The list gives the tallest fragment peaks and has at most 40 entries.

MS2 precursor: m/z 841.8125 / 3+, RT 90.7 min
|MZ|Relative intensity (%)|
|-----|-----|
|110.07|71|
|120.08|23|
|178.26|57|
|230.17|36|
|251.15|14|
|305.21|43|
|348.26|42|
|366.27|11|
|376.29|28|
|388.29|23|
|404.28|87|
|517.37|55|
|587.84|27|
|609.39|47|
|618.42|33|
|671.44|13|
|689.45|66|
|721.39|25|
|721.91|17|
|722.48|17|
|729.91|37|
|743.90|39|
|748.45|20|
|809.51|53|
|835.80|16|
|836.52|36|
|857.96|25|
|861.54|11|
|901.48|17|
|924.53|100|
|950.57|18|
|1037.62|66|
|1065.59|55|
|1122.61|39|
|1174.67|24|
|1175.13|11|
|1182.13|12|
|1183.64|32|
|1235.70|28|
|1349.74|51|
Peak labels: {"609.39": "y3", "722.48": "y4", "809.51": "y5", "924.53": "y6", "1037.62": "y7", "1174.67": "y8", "587.84": "y8^2+", "729.91": "y11^2+", "404.28": "b1", "517.37": "b2", "618.42": "b3", "689.45": "b4", "836.52": "b5", "950.57": "b6", "1065.59": "b7", "1122.61": "b8", "1235.70": "b9", "1349.74": "b10", "743.90": "b11^2+", "857.96": "b13^2+", "901.48": "b14^2+", "671.44": "b4-18", "376.29": "a1", "835.80": "p-18^3+", "251.15": "int HL", "748.45": "int DSLK[TMTpro]", "110.07": "immonium H", "120.08": "immonium F", "305.21": "cleaved tag"}
Proposed peptide: [TMTpro]-VITAFNDGLNHLDSLK[TMTpro]GT
Probability: 99%
Formula: C100[13C]14H185N25[15N]4O34
Backbone bonds with an ion: 15 of 17
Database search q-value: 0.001
Neutral mass: 2522.416 Da
Termini: one end was not made by the enzyme
Stretches of unproven order: K16-T18

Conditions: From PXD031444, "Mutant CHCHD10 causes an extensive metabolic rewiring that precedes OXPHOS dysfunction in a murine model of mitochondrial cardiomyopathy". The sample was taken from Mus musculus. Recorded for this sample: material: heart. The enzyme used for digestion was trypsin. For these measurements the instrument was Orbitrap Fusion Lumos and fragmentation was done by HCD.